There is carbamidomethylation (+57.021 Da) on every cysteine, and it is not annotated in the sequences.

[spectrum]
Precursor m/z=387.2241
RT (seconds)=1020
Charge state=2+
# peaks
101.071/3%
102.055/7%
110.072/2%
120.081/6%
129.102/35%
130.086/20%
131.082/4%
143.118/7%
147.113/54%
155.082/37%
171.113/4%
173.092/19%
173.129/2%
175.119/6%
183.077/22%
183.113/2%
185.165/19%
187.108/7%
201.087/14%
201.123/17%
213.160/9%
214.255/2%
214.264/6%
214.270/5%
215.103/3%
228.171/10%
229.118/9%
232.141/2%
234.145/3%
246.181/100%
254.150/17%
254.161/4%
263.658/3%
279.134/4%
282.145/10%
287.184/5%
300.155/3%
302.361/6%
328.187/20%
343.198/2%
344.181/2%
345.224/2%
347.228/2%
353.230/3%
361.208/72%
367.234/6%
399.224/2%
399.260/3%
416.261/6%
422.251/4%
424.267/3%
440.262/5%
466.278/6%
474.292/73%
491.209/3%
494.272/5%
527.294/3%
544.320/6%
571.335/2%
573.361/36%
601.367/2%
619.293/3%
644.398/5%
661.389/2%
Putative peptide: EAVIDVK, probability 99%
Chemical formula: C34H60N8O12 | Calculated monoisotopic mass: 772.4331 Da | Intensity explained: 76% | Bonds covered: 6 of 6 | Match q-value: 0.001 | Protein: Probable sphingosine-1-phosphate lyase (lpg2176, Q5ZTI6) | Species: Legionella pneumophila | Residues whose order the peaks leave open: none
Assignments: 246.181 -> y2, 474.292 -> y4, 361.208 -> y3, 147.113 -> y1, 573.361 -> y5, 129.102 -> y1-H2O, 183.077 -> b2-H2O, 328.187 -> internal VID, 130.086 -> y1-NH3, 185.165 -> internal VI-CO, 173.092 -> a2, 201.123 -> internal ID-CO, 201.087 -> b2, 282.145 -> b3-H2O, 228.171 -> y2-H2O, 213.160 -> internal VI, 229.118 -> internal ID, 143.118 -> internal AV-CO, 102.055 -> a1, 187.108 -> internal DV-CO, 644.398 -> y6, 287.184 -> y5(2+), 171.113 -> internal AV, 300.155 -> b3, 215.103 -> internal DV, 343.198 -> y3-H2O, 344.181 -> y3-NH3, 399.224 -> internal AVID

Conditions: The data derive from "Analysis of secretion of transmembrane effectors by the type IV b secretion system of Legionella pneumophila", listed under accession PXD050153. The sample was prepared from Legionella pneumophila. The digestion used trypsin. Fragmentation was carried out by HCD, with Q Exactive as the instrument.